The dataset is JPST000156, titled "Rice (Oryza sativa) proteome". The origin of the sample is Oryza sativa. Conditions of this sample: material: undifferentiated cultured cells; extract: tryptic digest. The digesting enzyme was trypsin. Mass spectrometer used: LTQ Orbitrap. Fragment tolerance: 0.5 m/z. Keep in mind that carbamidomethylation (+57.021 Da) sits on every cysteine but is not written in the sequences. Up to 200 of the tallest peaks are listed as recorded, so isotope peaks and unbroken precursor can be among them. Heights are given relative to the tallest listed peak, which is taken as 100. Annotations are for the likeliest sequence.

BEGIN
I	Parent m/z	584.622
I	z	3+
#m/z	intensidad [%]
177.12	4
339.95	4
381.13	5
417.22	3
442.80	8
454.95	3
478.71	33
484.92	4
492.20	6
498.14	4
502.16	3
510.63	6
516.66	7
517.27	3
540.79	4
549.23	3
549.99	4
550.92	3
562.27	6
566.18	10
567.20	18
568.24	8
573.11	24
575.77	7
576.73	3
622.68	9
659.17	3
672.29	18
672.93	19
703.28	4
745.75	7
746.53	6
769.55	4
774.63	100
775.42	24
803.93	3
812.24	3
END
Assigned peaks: [(177.12, "a(2)"), (442.80, "y(7)²⁺"), (566.18, "y(9)²⁺"), (573.11, "y(5)-H2O or b(10)-NH3²⁺"), (622.68, "y(10)²⁺"), (672.29, "y(11)²⁺"), (703.28, "b(12)²⁺"), (769.55, "b(7)"), (774.63, "y(13)²⁺")]
Ranking:
1) GFGFVNFVHREDAEK (0.99)
PTMs: none
Chemical formula: C80H114N22O23
Matched intensity: 47%
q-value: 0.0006
Organism: Oryza sativa
Neutral mass: 1750.844 Da
Order not fixed by the main ion series: G1-F2, G3-F4, H9-D12, A13-K15